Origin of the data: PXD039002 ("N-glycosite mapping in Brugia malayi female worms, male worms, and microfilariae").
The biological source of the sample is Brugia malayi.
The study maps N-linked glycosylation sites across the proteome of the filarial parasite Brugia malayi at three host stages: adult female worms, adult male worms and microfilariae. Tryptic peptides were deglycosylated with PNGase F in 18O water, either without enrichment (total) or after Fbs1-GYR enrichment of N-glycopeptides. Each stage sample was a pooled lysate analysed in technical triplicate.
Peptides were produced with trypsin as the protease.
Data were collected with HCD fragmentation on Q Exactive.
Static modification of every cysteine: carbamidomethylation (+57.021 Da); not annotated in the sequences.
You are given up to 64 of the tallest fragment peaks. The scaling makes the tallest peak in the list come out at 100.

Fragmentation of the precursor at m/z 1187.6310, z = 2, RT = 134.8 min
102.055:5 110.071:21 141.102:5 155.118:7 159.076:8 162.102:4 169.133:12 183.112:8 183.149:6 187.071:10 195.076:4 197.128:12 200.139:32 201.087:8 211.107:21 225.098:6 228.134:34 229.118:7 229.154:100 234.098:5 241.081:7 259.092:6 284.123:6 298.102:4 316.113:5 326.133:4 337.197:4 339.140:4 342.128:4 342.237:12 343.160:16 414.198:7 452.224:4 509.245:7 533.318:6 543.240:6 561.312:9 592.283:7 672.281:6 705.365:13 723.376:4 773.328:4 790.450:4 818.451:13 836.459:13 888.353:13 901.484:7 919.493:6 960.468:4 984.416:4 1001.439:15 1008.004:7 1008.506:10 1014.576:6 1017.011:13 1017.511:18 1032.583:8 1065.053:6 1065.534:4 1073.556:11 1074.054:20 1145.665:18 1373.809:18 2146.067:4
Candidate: NLDAEETDIPVIGGHSGITIIPL - firm, 99%
Molecular formula: C105H172N26O36 | Monoisotopic mass: 2373.2428 Da | Explained intensity: 73% | From protein: Malate dehydrogenase (bma-mdh-2, A0A0H5SP26) | Location: 228-250 | Measured neutral mass: 2373.247 Da | Order not shown by the fragments: N1-L2, P10-T19, P22-L23
Ions assigned:
102.055 5 Imm-E
110.071 21 Imm-H
141.102 5 ?
155.118 7 ?
159.076 8 DA-CO internal
162.102 4 ?
169.133 12 PV-CO internal
183.112 8 ?
183.149 6 ?
187.071 10 DA internal
195.076 4 ?
197.128 12 PV internal
200.139 32 a2
201.087 8 AE internal
211.107 21 b2-NH3
225.098 6 HS internal
228.134 34 b2
229.118 7 LD internal
229.154 100 y2
234.098 5 ?
241.081 7 EE-H2O internal
259.092 6 EE internal
284.123 6 ?
298.102 4 DAE-H2O internal
316.113 5 DAE internal
326.133 4 b3-NH3
337.197 4 ?
339.140 4 GGHS internal
342.128 4 ?
342.237 12 y3
343.160 16 b3
414.198 7 b4
452.224 4 ?
509.245 7 ?
533.318 6 ?
543.240 6 b5
561.312 9 PVIGGH internal
592.283 7 ?
672.281 6 b6
705.365 13 ?
723.376 4 ?
773.328 4 b7
790.450 4 ?
818.451 13 ?
836.459 13 ?
888.353 13 b8
901.484 7 ?
919.493 6 ?
960.468 4 b19^2
984.416 4 b9-NH3
1001.439 15 b9
1008.004 7 b20-H2O^2
1008.506 10 b20-NH3^2
1014.576 6 ?
1017.011 13 b20^2
1017.511 18 b20^2 13C
1032.583 8 ?
1065.053 6 ?
1065.534 4 ?
1073.556 11 b21^2
1074.054 20 y21^2
1145.665 18 ?
1373.809 18 y14
2146.067 4 ?